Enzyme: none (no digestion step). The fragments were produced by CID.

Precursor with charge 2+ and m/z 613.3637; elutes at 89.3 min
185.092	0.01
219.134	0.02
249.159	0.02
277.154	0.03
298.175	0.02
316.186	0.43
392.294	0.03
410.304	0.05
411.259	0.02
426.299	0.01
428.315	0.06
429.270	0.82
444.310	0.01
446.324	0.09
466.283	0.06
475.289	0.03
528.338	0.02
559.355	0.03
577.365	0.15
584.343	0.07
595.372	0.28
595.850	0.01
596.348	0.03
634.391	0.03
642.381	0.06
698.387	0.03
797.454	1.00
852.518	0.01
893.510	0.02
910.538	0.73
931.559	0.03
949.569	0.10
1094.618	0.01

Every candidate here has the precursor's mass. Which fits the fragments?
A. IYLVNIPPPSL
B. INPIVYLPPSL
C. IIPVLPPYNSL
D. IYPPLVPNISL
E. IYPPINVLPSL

Answer: E
b and y ions matched to peaks: 6 for A, 4 for B, 2 for C, 7 for D and 13 for E.

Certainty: confident
Annotated peaks: 185.092 = internal PS; 219.134 = y2; 249.159 = a2; 277.154 = b2; 298.175 = y3-H2O; 316.186 = y3; 411.259 = y4-H2O; 429.270 = y4; 528.338 = y5; 584.343 = b5; 634.391 = internal PPINVL; 642.381 = y6; 698.387 = b6; 797.454 = b7; 852.518 = y8; 893.510 = b8-NH3; 910.538 = b8; 931.559 = y9-H2O; 949.569 = y9; 1094.618 = b10